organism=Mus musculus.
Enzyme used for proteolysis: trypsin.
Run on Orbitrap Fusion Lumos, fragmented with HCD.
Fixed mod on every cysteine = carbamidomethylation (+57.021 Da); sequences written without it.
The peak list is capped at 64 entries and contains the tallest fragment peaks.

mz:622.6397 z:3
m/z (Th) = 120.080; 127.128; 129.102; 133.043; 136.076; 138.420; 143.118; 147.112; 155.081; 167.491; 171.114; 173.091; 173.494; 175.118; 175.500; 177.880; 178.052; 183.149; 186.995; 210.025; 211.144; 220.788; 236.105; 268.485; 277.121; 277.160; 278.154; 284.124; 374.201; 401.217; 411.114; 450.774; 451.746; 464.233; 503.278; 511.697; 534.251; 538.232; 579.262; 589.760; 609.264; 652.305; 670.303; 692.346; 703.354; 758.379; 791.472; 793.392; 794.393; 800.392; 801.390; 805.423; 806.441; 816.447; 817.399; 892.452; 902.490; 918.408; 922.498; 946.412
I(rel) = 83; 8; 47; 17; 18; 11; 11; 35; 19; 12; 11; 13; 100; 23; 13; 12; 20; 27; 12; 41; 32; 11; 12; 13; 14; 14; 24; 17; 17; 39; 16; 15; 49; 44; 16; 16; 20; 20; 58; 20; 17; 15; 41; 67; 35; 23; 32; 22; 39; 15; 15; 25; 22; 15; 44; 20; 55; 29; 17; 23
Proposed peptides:
1. EATEKEFEPLLN(+0.98)WMK [0.99]
Molecular formula: C85H128N18O27S
Theoretical neutral mass: 1864.8917 Da
Neutral mass: 1864.897 Da
Order not fixed by the main ion series: E1-E8
Peak assignments: 120.080 = imm(F) | 692.346 = y5+ | 579.262 = y4+ | 902.490 = y7+ | 451.746 = y7++ | 129.102 = y1-H2O+ | 464.233 = y3+ | 670.303 = b6-H2O+ | 147.112 = y1+ | 805.423 = y6+ | 278.154 = y2+ | 946.412 = b8-H2O+ | 284.124 = b3-H2O+ | 173.091 = a2+